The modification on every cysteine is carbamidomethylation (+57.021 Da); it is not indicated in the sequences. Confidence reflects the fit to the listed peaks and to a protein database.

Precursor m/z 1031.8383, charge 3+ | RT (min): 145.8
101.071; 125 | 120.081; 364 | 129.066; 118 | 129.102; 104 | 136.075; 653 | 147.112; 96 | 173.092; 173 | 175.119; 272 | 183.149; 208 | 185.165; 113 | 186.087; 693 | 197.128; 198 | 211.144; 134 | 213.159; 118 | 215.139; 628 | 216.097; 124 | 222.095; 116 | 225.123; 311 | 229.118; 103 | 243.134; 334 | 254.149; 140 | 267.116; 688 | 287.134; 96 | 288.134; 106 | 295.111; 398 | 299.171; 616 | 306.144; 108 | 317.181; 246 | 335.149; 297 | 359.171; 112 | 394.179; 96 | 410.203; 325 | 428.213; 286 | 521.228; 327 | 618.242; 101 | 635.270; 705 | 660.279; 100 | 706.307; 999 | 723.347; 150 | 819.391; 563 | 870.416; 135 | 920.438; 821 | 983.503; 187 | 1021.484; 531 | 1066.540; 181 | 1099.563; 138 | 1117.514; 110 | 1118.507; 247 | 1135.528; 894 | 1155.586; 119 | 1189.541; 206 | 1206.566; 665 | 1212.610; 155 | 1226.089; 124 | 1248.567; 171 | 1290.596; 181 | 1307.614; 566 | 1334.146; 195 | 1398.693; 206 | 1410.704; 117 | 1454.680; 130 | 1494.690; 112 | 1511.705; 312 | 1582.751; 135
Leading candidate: ELGQPIIM[+15.9949]HDFLTAGFTANTTLANWCR - 0.99
Precursor mass error: +2.7 ppm; Explained intensity: 72%; Observed mass: 3092.493 Da; Residues the ladder does not order: E1-L2, G3-Q4, P5-L12
Fragment matches:
mz,ion
175.119,y1
335.149,y2
521.228,y3
635.270,y4
706.307,y5
819.391,y6
410.203,y6 2+
920.438,y7
1021.484,y8
1135.528,y9
1206.566,y10
1307.614,y11
1454.680,y12
1511.705,y13
1582.751,y14
243.134,b2
428.213,b4
1410.704,b12
618.242,y4-NH3
1117.514,y9-H2O
1118.507,y9-NH3
1189.541,y10-NH3
1290.596,y11-NH3
225.123,b2-H2O
215.139,a2
129.066,int(AG)
173.092,int(TA)
183.149,int(PI-CO)
186.087,int(GQ)
211.144,int(PI)
216.097,int(NT)
287.134,int(TAN)
288.134,int(GFT-H2O)
299.171,int(LGQ)
306.144,int(GFT)
723.347,int(PIIM[+15.9949]HD)
101.071,Imm-Q
120.081,Imm-F

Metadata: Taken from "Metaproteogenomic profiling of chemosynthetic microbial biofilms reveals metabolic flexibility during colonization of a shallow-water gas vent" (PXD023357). Protein digestion was performed with trypsin.